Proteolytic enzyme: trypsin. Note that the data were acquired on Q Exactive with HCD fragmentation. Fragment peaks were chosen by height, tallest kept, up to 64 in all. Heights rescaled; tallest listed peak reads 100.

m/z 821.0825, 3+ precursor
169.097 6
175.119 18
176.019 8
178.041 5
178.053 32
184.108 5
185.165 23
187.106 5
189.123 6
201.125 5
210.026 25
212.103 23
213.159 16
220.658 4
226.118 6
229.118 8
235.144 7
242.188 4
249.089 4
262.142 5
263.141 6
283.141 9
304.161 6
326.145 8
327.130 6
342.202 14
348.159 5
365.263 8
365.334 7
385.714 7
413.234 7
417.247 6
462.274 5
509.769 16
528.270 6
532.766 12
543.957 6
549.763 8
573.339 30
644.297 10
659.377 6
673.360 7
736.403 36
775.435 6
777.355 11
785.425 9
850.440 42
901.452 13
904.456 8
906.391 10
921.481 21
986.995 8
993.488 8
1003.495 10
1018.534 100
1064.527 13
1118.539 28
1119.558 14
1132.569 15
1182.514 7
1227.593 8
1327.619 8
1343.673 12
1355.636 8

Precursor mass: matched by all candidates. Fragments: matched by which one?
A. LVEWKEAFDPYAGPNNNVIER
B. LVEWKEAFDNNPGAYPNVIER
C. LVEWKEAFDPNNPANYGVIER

(C)

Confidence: 0.90
Peaks accounted for: 1018.534 -> y9; 850.440 -> y7; 736.403 -> y6; 573.339 -> y5; 1118.539 -> b9; 185.165 -> a2; 212.103 -> int PN; 921.481 -> y8; 175.119 -> y1; 509.769 -> y9^2; 213.159 -> b2; 1132.569 -> y10; 342.202 -> b3; 1343.673 -> y12; 785.425 -> b6; 283.141 -> int NPA; 229.118 -> int VE; 326.145 -> int PNN; 904.456 -> y8-NH3; 417.247 -> y3; 327.130 -> int DPN; 169.097 -> int PA; 304.161 -> y2; 184.108 -> int PN-CO; 201.125 -> int VE-CO